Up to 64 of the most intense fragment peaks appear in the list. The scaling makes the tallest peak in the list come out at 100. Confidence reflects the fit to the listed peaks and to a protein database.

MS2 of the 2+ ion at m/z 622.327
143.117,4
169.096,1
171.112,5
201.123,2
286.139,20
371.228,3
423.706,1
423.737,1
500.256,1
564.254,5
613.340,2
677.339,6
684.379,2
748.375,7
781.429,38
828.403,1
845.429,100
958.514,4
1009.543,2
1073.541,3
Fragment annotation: 564.25 y4; 677.34 y5; 748.38 y6; 845.43 y7; 958.51 y8; 1073.54 y9; 171.11 b2; 286.14 b3; 500.26 y4-64; 613.34 y5-64; 684.38 y6-64; 781.43 y7-64; 828.40 y7-17; 1009.54 y9-64; 143.12 a2; 169.10 internal-PA
Top hit: GLDLPALNM(ox)QR
Estimated confidence: 99%
Modified residues: oxidation on M9
Intensity explained: 97%
Protein match: Myeloperoxidase (MPO, P05164)
Residues: 580-590
Precursor neutral mass: 1242.639 Da

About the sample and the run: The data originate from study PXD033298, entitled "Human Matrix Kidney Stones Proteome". The sample material stems from Homo sapiens. The sample: material: kidney matrix stone; clinical group: nephrolithiasis; extract: guanidine HCl/EDTA protein extract, tryptic digest. Digestion protease: trypsin. Note that the instrument was Orbitrap Fusion.